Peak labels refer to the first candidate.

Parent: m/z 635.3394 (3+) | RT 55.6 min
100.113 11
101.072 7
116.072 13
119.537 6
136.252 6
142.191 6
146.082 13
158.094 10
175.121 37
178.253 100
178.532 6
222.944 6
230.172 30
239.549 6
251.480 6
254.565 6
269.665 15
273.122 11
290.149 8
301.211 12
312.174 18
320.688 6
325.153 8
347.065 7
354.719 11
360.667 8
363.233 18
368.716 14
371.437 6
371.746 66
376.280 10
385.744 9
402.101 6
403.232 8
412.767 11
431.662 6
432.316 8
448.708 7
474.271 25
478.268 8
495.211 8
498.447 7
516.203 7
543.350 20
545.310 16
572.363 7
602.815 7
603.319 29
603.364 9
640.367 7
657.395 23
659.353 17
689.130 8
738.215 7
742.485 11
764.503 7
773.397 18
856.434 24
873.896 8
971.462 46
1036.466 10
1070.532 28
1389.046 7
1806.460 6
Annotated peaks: 175.121 is y1+ +R | 290.149 is y2+ +D | 403.232 is y3+ +I | 474.271 is y4+ +A | 545.310 is y5+ +A | 659.353 is y6+ +N | 773.397 is y7+ +N | 543.350 is b3+ +[TMT6plex]-KGQ | 657.395 is b4+ +N | 385.744 is b5++ +I | 158.094 is y1-NH3+ | 273.122 is y2-NH3+ | 856.434 is y8-CH4SO+ | 971.462 is y9-CH4SO+ | 1070.532 is y10-CH4SO+ | 640.367 is b4-NH3+ | 320.688 is b4-NH3++ | 101.072 is imm Q | 230.172 is tag ion
Candidate sequences:
* [TMT6plex]-KGQNIVDM[Oxidation]NNAAIDR: 55%
* K[TMT6plex]GQNIVDM[Oxidation]NNAAIDR: 45%
The peaks do not settle the modification site.
Protein: Pyruvate:ferredoxin oxidoreductase (Dhaf_0054, B8FY18)
Residues: 591-605
Organism: Desulfitobacterium hafniense

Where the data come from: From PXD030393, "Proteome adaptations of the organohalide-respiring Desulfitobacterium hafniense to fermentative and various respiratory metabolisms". In terms of species, the sample is from Desulfitobacterium hafniense DCB-2. Recorded for this sample: strain: DCB-2; material: cells; extract: OFF-Gel peptide fraction; fraction: 06. Proteins were subjected to digestion with trypsin. Fragmentation by HCD; spectra measured on Orbitrap Fusion Lumos.